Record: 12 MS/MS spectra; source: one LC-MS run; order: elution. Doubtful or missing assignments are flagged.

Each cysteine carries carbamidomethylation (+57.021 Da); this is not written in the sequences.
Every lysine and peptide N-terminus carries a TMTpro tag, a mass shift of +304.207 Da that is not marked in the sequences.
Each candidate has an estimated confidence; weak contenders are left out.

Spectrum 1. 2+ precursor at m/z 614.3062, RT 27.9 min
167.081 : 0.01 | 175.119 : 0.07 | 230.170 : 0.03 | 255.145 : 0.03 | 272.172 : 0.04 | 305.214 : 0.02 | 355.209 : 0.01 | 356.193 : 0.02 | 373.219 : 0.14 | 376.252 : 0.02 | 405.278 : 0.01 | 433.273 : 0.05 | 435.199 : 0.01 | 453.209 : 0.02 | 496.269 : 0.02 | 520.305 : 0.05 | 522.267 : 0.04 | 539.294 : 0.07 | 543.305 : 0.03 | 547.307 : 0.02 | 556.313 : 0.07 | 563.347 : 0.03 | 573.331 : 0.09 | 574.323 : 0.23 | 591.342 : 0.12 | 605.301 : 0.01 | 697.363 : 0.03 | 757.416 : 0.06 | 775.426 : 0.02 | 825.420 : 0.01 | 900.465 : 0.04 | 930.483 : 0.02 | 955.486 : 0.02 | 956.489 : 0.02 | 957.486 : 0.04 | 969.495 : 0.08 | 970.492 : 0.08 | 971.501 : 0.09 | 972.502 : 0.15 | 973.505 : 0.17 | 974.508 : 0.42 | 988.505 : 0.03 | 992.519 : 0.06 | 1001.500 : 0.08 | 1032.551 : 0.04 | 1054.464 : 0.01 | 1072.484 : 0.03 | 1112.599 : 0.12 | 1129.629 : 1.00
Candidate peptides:
1. QSAPS[+79.9663]PTR: moderate
Matched peaks:
ion	m/z
y3	373.219
b3	591.342
b3-H2O	573.331
y1	175.119
y5-H3PO4	539.294
b5-H3PO4	757.416
b1	433.273
b2	520.305
y7-H3PO4	697.363
a3	563.347
y3-NH3	356.193
tag ion	305.214
prec-H2O(2+)	605.301
a1	405.278
y3-H2O	355.209

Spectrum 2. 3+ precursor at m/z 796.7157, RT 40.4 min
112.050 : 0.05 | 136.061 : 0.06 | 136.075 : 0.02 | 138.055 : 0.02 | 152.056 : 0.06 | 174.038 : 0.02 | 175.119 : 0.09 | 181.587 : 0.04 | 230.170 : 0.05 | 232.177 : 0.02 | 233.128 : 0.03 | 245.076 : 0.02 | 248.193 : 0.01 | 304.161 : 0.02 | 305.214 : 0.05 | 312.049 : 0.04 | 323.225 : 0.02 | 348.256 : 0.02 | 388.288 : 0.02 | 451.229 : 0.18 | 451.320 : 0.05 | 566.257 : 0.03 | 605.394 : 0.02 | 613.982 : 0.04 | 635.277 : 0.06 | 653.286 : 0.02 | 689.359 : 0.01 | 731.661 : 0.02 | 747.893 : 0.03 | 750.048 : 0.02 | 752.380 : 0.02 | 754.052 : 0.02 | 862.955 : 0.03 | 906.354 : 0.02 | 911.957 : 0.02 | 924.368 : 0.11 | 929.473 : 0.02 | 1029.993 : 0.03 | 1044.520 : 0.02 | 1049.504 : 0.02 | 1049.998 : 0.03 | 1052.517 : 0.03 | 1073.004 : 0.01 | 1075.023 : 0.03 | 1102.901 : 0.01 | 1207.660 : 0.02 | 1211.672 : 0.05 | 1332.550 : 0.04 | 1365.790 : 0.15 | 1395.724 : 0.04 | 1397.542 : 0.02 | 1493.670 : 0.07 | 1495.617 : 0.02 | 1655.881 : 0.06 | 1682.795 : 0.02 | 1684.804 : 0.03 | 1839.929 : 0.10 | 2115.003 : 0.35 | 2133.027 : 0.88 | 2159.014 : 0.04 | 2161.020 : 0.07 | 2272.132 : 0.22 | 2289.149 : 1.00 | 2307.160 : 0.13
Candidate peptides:
1. RKPSSSDSSDS[+79.9663]DFER: weak
2. RKPSSSDSS[+79.9663]DSDFER: very weak
3. RKPSSSDS[+79.9663]SDSDFER: very weak
The peaks do not settle the modification site.
Protein match: DNA topoisomerase 2-alpha (Top2a, Q01320) | Protein's organism: Mus musculus
Matched peaks (first sequence):
ion	m/z
y3	451.229
y8-H3PO4	924.368
b12-H3PO4	1839.929
y1	175.119
b10	1655.881
y5-H3PO4	635.277
tag ion	305.214
y4	566.257
b11-H3PO4(2+)	862.955
y13-H3PO4	1397.542
y2	304.161

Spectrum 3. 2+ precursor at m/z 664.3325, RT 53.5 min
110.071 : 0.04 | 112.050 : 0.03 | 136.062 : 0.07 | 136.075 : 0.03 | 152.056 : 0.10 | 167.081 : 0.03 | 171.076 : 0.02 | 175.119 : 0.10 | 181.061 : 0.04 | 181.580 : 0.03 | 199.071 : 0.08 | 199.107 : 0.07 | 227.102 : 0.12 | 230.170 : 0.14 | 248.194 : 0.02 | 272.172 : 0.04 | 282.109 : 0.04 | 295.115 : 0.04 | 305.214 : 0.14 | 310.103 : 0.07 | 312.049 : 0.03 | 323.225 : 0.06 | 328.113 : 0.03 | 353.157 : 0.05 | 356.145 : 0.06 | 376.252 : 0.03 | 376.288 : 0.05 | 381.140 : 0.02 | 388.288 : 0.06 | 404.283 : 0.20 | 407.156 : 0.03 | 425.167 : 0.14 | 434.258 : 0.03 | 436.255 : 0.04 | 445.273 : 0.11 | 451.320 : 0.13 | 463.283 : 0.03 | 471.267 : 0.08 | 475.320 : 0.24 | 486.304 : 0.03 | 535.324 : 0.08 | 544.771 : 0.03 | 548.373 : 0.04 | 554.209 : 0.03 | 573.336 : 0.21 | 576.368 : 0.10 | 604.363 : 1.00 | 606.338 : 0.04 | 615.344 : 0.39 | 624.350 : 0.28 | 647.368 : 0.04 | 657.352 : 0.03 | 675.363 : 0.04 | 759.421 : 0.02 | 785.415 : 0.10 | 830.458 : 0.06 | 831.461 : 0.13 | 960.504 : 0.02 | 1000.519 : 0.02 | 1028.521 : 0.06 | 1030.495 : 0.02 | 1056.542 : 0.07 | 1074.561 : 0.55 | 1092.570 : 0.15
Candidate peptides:
1. AS[+79.9663]PDSPLTR: very strong
Calculated mass: 1326.6505 Da | Intensity explained: 18% | Bond coverage: 5 of 8 | Protein match: Axin-2 (Axin2, O88566) | Protein's organism: Mus musculus
Matched peaks:
ion	m/z
prec-H3PO4(2+)	615.344
y5	573.336
tag ion	305.214
b2-H3PO4	445.273
y1	175.119
y7	785.415
b1	376.252
y4	486.304
b4-H3PO4	657.352

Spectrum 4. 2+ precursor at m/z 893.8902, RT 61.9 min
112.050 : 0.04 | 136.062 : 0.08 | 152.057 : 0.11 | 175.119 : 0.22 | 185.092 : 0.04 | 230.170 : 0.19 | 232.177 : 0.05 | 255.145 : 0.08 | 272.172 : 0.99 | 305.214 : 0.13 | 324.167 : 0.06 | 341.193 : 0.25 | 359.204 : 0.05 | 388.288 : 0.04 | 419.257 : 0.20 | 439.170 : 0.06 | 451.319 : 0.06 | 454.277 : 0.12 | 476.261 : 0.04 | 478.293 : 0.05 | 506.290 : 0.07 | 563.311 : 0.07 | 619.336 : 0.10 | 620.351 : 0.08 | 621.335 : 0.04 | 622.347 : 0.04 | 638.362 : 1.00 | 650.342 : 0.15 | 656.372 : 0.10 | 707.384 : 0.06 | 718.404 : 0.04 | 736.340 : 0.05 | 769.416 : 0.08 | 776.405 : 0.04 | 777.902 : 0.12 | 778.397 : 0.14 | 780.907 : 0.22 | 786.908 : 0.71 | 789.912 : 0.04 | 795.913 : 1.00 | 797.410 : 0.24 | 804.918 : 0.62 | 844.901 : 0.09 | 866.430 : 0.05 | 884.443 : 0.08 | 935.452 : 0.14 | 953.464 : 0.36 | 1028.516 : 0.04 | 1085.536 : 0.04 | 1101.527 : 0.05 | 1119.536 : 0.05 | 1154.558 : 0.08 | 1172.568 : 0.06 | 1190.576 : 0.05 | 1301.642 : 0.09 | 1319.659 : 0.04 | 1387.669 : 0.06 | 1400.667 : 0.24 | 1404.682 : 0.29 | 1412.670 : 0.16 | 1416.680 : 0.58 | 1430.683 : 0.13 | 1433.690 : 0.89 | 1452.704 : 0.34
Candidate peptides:
1. NSGSFSS[+79.9663]PSIS[+79.9663]PR: very strong
Calculated mass: 1785.7661 Da | Intensity explained: 37% | Bond coverage: 10 of 12 | Protein match: Microtubule-associated tumor suppressor 1 homolog (Mtus1, Q5HZI1) | Protein's organism: Mus musculus
Matched peaks:
ion	m/z
y6-H3PO4	638.362
y2	272.172
b7-H3PO4	953.464
y3-H3PO4	341.193
b5	797.410
y1	175.119
b1	419.257
b4	650.342
tag ion	305.214
y4-H3PO4	454.277
prec-H3PO4(2+)	844.901
a5	769.416
b6	884.443
y2-NH3	255.145
b3	563.311
b2	506.290
y3	439.170
a2	478.293
b6-H2O	866.430
y6	736.340
a4	622.347

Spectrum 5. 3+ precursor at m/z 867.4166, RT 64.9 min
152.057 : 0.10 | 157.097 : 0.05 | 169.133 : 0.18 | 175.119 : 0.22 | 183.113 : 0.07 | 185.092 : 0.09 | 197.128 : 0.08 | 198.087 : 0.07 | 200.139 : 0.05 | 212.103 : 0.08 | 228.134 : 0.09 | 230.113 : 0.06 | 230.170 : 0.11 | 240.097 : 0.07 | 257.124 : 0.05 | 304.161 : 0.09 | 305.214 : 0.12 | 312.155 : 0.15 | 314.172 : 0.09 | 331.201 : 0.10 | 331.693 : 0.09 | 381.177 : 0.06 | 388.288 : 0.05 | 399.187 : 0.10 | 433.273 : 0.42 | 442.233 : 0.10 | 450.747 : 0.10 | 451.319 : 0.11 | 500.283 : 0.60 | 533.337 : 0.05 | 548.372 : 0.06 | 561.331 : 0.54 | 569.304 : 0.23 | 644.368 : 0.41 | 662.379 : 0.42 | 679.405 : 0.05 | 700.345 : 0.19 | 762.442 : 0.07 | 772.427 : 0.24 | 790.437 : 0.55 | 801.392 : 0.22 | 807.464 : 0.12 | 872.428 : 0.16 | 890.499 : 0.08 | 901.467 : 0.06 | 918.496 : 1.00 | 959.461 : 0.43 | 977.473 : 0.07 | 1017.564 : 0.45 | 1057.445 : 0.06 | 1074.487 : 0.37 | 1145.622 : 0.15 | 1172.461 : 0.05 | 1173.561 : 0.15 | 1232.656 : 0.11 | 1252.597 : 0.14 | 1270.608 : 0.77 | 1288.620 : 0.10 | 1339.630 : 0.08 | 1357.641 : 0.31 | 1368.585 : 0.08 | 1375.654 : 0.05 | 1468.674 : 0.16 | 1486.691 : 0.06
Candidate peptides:
1. QQTQQVQSPVDSATMS[+79.9663]PVER: very strong
Calculated mass: 2599.2274 Da | Intensity explained: 83% | Bond coverage: 13 of 19 | Protein match: RAS protein activator like 2 (Rasal2, E9PW37) | Protein's organism: Mus musculus
Matched peaks:
ion	m/z
b5	918.496
y12-H3PO4	1270.608
y4	500.283
b4	790.437
b2	561.331
b6	1017.564
y9-H3PO4	959.461
b3	662.379
b1	433.273
b3-H2O	644.368
y10-H3PO4	1074.487
y13-H3PO4	1357.641
b4-H2O	772.427
y5-H3PO4	569.304
y7-H3PO4	801.392
y1	175.119
y6-H3PO4	700.345
internal PV-CO	169.133
y8-H3PO4	872.428
b7	1145.622
internal PVD	312.155
y11-H3PO4	1173.561
tag ion	305.214
b8	1232.656
internal SPVD	399.187
y2	304.161
internal SP	185.092
internal QV	228.134
a5	890.499
y12	1368.585
internal QT-H2O	212.103
internal PV	197.128
a4	762.442
b5-NH3	901.467
y9	1057.445
internal QT	230.113
y10	1172.461
internal QQ	257.124
a2	533.337
internal SP-CO	157.097
internal QV-CO	200.139

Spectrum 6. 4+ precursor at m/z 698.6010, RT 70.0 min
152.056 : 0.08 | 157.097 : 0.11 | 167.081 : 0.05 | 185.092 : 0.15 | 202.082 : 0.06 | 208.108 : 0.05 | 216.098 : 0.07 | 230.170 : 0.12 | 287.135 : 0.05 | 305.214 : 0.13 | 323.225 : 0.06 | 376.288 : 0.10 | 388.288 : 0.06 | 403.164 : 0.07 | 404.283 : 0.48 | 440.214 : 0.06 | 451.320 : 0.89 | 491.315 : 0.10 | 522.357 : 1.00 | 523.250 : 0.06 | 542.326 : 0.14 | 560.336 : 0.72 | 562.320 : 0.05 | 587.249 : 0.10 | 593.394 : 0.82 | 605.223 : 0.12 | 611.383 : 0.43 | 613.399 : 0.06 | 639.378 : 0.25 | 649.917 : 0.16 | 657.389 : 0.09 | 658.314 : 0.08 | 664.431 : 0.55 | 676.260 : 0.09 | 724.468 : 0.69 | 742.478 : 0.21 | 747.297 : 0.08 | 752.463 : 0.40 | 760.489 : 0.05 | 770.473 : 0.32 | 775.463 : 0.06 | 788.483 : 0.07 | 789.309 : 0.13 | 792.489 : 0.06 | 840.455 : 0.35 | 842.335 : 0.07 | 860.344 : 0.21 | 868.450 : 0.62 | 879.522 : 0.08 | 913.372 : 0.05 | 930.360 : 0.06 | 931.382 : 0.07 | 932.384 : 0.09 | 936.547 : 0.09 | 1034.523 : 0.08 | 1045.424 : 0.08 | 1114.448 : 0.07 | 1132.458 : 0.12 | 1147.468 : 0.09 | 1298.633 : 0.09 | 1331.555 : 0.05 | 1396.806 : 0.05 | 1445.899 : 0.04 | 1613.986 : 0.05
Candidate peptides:
1. VSS[+79.9663]PLPSPSAM[+15.9949]SDAANSQAAAK: very strong
Calculated mass: 2790.3756 Da | Intensity explained: 62% | Bond coverage: 10 of 21 | Protein match: Transcriptional repressor p66-beta (Gatad2b, Q8VHR5) | Protein's organism: Mus musculus
Matched peaks:
ion	m/z
y2	522.357
y1	451.320
y3	593.394
b3-H3PO4	560.336
b5	868.450
y4	664.431
b1	404.283
a5	840.455
b5-H3PO4	770.473
internal PS	185.092
tag ion	305.214
internal PSAM[+15.9949]SD	605.223
internal PS-CO	157.097
internal PSPSAM[+15.9949]	587.249
a1	376.288
b2	491.315
b4-H3PO4	657.389
b3	658.314
b7-H2O	1034.523
y6	879.522
internal SQ	216.098
internal PSAM[+15.9949]	403.164
y5	792.489
internal PSPSA	440.214
internal NS	202.082
y5-NH3	775.463
internal PS-H2O	167.081
internal SQA	287.135

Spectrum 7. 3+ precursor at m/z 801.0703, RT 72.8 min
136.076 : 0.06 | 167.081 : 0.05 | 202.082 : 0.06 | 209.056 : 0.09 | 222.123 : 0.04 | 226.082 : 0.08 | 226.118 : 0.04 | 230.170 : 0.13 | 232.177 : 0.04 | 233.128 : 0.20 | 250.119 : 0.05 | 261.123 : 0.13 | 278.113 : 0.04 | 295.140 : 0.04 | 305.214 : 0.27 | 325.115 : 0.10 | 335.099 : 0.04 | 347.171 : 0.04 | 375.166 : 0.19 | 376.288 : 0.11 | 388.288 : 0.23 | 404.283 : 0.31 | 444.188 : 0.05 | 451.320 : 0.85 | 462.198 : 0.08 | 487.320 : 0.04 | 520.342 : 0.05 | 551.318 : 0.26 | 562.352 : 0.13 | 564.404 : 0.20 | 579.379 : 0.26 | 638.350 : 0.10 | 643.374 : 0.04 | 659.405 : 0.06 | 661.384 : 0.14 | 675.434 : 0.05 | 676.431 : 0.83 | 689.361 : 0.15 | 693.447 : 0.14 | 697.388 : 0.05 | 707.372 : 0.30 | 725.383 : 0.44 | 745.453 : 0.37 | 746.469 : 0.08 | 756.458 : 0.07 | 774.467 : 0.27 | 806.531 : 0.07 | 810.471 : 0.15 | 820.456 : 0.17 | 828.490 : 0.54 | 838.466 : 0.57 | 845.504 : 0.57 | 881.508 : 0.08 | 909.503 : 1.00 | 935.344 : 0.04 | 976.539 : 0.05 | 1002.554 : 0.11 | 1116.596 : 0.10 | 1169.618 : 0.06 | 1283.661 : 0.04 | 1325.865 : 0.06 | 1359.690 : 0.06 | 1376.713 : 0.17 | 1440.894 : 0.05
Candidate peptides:
1. VM[+15.9949]SSLAPYNSSTS[+79.9663]PQK: strong
Calculated mass: 2400.1893 Da | Intensity explained: 74% | Bond coverage: 11 of 15 | Protein match: SRY (sex determining region Y)-box 5 (Sox5, B2KFM9) | Protein's organism: Mus musculus
Matched peaks:
ion	m/z
b6	909.503
y1	451.320
y3	676.431
b5	838.466
b6-CH4SO	845.504
b4	725.383
y4-H3PO4	745.453
b1	404.283
b4-H2O	707.372
tag ion	305.214
b5-CH4SO	774.467
y2	579.379
b2	551.318
internal PY-CO	233.128
internal PYN	375.166
b5-H2O	820.456
a5	810.471
b4-CH4SO	661.384
internal PY	261.123
y2-NH3	562.352
a1	376.288
b3	638.350
internal PYNS	462.198
a6	881.508
y3-NH3	659.405
internal NS	202.082
Y immonium	136.076
b8	1169.618
a4	697.388
internal YN-CO	250.119
internal PQ	226.118
internal YN	278.113
b9	1283.661
b2-CH4SO	487.320

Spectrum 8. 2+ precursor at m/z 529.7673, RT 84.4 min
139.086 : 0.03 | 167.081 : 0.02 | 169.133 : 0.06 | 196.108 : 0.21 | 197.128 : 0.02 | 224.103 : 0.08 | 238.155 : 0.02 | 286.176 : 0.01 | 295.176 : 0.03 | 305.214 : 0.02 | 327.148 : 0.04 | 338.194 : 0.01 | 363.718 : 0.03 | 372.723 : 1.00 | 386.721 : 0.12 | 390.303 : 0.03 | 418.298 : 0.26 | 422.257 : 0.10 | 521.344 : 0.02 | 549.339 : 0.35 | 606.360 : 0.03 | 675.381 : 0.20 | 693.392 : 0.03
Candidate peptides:
1. LMGS[+79.9663]PVA: very strong
Calculated mass: 1057.5204 Da | Intensity explained: 34% | Bond coverage: 4 of 6 | Protein match: Serine/Arginine-related protein 53 (Rsrc1, Q9DBU6) | Protein's organism: Mus musculus
Matched peaks:
ion	m/z
b2	549.339
b1	418.298
b4-H3PO4	675.381
a1	390.303
b3	606.360
a2	521.344
tag ion	305.214
y3	286.176

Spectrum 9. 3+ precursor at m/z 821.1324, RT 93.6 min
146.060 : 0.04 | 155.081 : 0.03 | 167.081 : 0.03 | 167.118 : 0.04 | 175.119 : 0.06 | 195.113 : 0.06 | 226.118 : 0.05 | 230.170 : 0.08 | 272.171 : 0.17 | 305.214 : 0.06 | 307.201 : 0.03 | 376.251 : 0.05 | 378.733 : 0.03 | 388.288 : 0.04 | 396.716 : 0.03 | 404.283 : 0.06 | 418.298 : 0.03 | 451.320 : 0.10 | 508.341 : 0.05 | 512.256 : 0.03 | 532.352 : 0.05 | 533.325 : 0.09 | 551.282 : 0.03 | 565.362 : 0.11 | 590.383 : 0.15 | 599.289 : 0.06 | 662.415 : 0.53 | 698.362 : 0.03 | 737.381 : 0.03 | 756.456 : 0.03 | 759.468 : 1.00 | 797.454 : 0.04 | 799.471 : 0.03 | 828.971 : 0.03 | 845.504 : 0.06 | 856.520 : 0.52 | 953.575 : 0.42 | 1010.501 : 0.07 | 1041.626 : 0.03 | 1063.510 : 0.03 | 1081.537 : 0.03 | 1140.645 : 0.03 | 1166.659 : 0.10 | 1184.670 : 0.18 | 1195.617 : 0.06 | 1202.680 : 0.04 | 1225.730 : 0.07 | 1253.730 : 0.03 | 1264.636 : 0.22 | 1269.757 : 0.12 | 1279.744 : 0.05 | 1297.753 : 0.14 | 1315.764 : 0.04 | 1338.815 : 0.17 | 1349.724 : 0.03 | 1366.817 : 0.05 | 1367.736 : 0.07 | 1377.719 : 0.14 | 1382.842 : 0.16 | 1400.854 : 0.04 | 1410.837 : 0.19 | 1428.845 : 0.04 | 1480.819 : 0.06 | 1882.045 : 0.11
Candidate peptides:
1. ARPTS[+79.9663]AGGLSLLPPPPGGK: moderate
2. ARPT[+79.9663]SAGGLSLLPPPPGGK: very weak
The peaks do not settle the modification site.
Protein match: Adaptin ear-binding coat-associated protein 2 (Necap2, Q9D1J1) | Protein's organism: Mus musculus
Matched peaks (first sequence):
ion	m/z
y5	759.468
y4	662.415
y6	856.520
y7	953.575
b10-H2O	1264.636
b12-H3PO4	1410.837
b10-H3PO4	1184.670
b11-H3PO4	1297.753
b11-H2O	1377.719
y3	565.362
y1	451.320
internal PP	195.113
tag ion	305.214
b9	1195.617
b1	376.251
b2	532.352
y2	508.341
internal PP-CO	167.118
b11(2+)	698.362
b5-H3PO4	799.471
internal PG	155.081

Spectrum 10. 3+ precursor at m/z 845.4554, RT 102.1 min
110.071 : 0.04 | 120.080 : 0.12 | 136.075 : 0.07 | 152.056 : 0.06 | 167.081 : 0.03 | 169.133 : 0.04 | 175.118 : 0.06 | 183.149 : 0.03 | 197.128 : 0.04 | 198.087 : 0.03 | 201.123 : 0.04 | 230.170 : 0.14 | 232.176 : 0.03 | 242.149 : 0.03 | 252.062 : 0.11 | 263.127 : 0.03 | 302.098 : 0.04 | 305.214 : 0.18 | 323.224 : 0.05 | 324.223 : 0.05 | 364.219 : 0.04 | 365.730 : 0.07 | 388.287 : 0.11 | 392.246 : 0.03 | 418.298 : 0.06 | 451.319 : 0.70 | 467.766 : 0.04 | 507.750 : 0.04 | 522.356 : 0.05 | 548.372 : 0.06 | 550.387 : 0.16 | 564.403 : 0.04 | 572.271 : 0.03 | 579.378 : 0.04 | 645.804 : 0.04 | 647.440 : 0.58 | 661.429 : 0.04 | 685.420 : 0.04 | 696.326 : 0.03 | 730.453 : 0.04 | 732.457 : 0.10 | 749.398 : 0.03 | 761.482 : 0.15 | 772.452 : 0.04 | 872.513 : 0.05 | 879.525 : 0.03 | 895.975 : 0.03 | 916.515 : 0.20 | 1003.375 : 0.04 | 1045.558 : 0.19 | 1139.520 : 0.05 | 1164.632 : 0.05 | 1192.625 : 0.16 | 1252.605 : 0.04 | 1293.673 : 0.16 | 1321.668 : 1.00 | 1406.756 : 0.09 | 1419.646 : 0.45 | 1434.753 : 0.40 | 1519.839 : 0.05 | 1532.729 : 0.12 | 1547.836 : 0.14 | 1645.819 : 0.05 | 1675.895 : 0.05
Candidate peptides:
1. RSLS[+79.9663]ADEFEILQNPVK: strong
Calculated mass: 2533.3439 Da | Intensity explained: 72% | Bond coverage: 11 of 15 | Protein match: Retroelement silencing factor 1 (Resf1, Q5DTW7) | Protein's organism: Mus musculus
Matched peaks:
ion	m/z
b9-H3PO4	1321.668
y1	451.319
y3	647.440
b9	1419.646
b10-H3PO4	1434.753
b6-H3PO4	916.515
b7-H3PO4	1045.558
tag ion	305.214
b8-H3PO4	1192.625
y2	550.387
y4	761.482
b11-H3PO4	1547.836
F immonium	120.080
b10	1532.729
b4-H3PO4(2+)	365.730
b11	1645.819
y5-NH3	872.513
y3(2+)	324.223
b12-H3PO4	1675.895
internal PV-CO	169.133
internal PV	197.128
b6(2+)	507.750
internal SL	201.123
b3	661.429
b8(2+)	645.804
b4-H3PO4	730.453
b7(2+)	572.271
internal LQ	242.149

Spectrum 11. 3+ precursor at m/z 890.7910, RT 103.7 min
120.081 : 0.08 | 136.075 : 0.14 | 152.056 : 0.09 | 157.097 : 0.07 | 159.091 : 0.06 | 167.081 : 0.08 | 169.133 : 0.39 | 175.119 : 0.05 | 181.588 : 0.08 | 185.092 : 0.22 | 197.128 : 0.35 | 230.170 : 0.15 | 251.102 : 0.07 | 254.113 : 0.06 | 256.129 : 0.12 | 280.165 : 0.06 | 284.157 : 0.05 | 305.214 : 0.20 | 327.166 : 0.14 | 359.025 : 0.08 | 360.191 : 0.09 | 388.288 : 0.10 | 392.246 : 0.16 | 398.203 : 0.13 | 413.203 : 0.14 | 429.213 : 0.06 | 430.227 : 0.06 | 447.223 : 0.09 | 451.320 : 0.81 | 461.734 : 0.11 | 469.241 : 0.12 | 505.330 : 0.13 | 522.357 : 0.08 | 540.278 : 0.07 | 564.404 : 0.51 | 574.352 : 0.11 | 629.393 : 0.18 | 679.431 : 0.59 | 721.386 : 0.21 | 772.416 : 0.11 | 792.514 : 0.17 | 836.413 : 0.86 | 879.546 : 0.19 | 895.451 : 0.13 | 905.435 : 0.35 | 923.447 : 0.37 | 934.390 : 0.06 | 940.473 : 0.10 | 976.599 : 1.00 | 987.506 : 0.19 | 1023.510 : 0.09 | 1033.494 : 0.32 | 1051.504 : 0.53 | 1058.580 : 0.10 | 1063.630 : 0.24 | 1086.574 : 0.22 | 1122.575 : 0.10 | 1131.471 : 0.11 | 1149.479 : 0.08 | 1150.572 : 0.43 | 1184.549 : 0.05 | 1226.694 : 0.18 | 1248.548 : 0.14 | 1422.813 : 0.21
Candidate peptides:
1. SLS[+79.9663]M[+15.9949]DSQVPVYSPSIDLK: very strong
Calculated mass: 2669.3520 Da | Intensity explained: 71% | Bond coverage: 13 of 17 | Protein match: Zinc finger and BTB domain containing 21 (Zbtb21, E9Q444) | Protein's organism: Mus musculus
Matched peaks:
ion	m/z
y6	976.599
b5-H3PO4	836.413
y1	451.320
y3	679.431
b7-H3PO4	1051.504
y2	564.404
b8-H3PO4	1150.572
internal VP-CO	169.133
b6-H3PO4	923.447
internal VP	197.128
y7	1063.630
internal SP	185.092
b4-H3PO4	721.386
y10	1422.813
tag ion	305.214
y5	879.546
y8	1226.694
y4	792.514
b1	392.246
Y immonium	136.075
b8	1248.548
internal PSID	413.203
b2	505.330
b3-H3PO4	574.352
b7-H2O	1131.471
internal PVYS	447.223
internal PVY	360.191
internal SP-H2O	167.081
b7	1149.479
internal YS	251.102
internal SP-CO	157.097
b5	934.390
b8-CH4SO	1184.549

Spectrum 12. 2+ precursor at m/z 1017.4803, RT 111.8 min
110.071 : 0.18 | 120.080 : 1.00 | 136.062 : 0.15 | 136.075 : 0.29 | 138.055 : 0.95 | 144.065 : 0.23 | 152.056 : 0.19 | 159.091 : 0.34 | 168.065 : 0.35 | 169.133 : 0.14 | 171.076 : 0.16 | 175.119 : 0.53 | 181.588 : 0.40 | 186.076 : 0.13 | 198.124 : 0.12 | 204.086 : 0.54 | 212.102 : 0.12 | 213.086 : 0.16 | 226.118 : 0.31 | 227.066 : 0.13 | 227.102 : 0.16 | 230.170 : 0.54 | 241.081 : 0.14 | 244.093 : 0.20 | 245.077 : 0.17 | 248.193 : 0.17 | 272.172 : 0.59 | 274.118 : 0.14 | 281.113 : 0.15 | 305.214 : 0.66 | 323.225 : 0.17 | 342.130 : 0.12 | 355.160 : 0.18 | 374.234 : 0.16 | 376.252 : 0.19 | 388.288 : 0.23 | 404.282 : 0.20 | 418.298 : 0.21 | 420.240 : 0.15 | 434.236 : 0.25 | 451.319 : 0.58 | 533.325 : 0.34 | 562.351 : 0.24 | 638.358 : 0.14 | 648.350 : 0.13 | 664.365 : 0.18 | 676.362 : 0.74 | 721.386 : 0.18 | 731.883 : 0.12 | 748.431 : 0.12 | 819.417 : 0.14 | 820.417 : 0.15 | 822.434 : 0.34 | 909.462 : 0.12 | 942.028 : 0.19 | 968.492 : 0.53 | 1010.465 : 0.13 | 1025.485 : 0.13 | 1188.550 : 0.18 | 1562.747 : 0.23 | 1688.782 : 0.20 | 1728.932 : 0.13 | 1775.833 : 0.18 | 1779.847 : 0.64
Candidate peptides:
1. S[+79.9663]FLNYYADLETSAR: strong
Calculated mass: 2032.9468 Da | Intensity explained: 27% | Bond coverage: 6 of 13 | Protein match: Amyloid beta precursor protein binding family B member 2 (Apbb2, Q9DBR4) | Protein's organism: Mus musculus
Matched peaks:
ion	m/z
F immonium	120.080
y6	676.362
tag ion	305.214
prec-H3PO4(2+)	968.492
y1	175.119
Y immonium	136.075
y4	434.236
y13	1562.747
y10	1188.550
y9	1025.485
b4-H3PO4	748.431

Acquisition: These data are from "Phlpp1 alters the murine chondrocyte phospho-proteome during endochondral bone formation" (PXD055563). The sample was taken from Mus musculus. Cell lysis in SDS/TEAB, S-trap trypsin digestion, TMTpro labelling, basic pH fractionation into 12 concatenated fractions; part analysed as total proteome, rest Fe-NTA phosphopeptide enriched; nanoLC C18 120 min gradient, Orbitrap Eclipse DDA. The sample: material: chondrocytes; extract: phosphopeptide enriched (Fe-NTA); fraction: 10. Digestion was done with trypsin.